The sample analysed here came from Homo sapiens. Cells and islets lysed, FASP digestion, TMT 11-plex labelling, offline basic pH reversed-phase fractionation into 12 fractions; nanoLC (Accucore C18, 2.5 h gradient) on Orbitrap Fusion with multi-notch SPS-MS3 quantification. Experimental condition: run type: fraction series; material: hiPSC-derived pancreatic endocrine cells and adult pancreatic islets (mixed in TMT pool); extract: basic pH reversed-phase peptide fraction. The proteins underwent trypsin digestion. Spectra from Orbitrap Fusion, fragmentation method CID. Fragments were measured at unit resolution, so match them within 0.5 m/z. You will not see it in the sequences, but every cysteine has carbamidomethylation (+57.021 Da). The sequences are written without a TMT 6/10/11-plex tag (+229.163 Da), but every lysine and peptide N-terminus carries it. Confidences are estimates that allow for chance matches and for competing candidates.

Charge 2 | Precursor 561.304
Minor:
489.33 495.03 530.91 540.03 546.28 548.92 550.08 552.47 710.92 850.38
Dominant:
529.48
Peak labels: 552.47 -> p-H2O²⁺
Best hit: GMVM[+15.9949]VSPR (40%) or GM[+15.9949]VMVSPR (20%) or something unlisted (40%)